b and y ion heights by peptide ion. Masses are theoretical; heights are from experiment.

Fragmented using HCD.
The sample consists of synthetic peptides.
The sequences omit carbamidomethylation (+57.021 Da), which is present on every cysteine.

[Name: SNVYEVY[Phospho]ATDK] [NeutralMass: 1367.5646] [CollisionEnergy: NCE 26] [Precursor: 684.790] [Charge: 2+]
147.113/3 = y1
202.082/86 = b2
262.140/2 = y2
301.151/51 = b3
363.187/4 = y3
434.225/5 = y4
464.214/7 = b4
534.718/7 = y8^2
584.252/7 = y9^2
593.257/6 = b5
677.254/26 = y5
692.325/3 = b6
776.323/33 = y6
905.365/35 = y7
1068.429/100 = y8
1167.497/19 = y9
$$$$

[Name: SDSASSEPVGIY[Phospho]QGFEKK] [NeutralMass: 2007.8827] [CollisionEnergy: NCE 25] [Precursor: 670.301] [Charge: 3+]
147.113/2 = y1
203.066/32 = b2
275.208/3 = y2
290.098/14 = b3
361.135/4 = b4
448.167/3 = b5
490.218/3 = y7^2
575.271/11 = y9^2
608.340/3 = y5
673.331/84 = y11^2
736.399/2 = y6
737.853/8 = y12^2
781.369/33 = y13^2
824.885/100 = y14^2
860.403/33 = y15^2
903.919/70 = y16^2
961.433/6 = y17^2
979.428/13 = y7
1092.513/3 = y8
1149.534/16 = y9
1248.602/2 = y10
1345.655/10 = y11
$$$$

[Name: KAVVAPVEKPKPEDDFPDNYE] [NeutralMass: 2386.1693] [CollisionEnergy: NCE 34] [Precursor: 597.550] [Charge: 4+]
148.060/100 = y1
200.139/10 = b2
283.687/9 = b6^2
299.208/18 = b3
311.124/36 = y2
333.221/2 = b7^2
398.276/25 = b4
469.313/71 = b5
496.952/6 = b14^3
535.294/25 = b15^3
566.366/5 = b6
574.364/3 = b11^2
584.317/26 = b16^3
616.668/2 = b17^3
637.246/1 = y5
655.011/15 = b18^3
665.434/11 = b7
693.025/4 = b19^3
744.925/7 = b14^2
747.379/2 = b20^3
794.477/12 = b8
802.438/18 = b15^2
875.972/44 = b16^2
922.572/3 = b9
982.012/8 = b18^2
1039.034/4 = b19^2
$$$$

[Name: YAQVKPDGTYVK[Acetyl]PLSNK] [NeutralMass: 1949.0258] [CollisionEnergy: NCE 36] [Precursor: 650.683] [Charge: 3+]
147.113/5 = y1
235.108/13 = b2
261.156/11 = y2
279.666/6 = y5^2
348.188/31 = y3
363.166/24 = b3
364.719/6 = y6^2
414.253/2 = y7^2
461.272/10 = y4
462.235/9 = b4
558.325/100 = y5
590.330/2 = b5
680.859/2 = y12^2
728.430/35 = y6
744.906/4 = y13^2
802.409/2 = b7
827.499/14 = y7
859.431/1 = b8
960.479/10 = b9
990.562/5 = y8
1123.542/7 = b10
1148.631/3 = y10
1222.610/4 = b11
1263.658/2 = y11
1360.711/8 = y12
$$$$

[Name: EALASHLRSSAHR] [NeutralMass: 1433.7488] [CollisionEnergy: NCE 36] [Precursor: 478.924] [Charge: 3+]
175.119/33 = y1
201.087/12 = b2
312.178/2 = y2
357.194/7 = y6^2
383.215/1 = y3
413.736/11 = y7^2
482.265/18 = y8^2
525.781/57 = y9^2
526.778/5 = b10^2
557.279/8 = y5
561.300/100 = y10^2
562.296/12 = b11^2
617.842/44 = y11^2
653.360/13 = y12^2
722.383/1 = b7
$$$$

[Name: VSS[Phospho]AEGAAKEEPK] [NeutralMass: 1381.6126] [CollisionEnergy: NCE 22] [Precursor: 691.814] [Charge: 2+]
147.113/2 = y1
187.108/4 = b2
244.166/100 = y2
354.106/10 = b3
373.208/17 = y3
502.251/10 = y4
515.264/20 = y10^2
554.186/20 = b5
598.763/56 = y11^2
630.346/15 = y5
642.279/33 = y12^2
701.383/25 = y6
753.281/5 = b8
772.420/6 = y7
829.441/46 = y8
881.376/5 = b9
958.484/14 = y9
1010.419/11 = b10
1029.521/14 = y10
1139.462/63 = b11
$$$$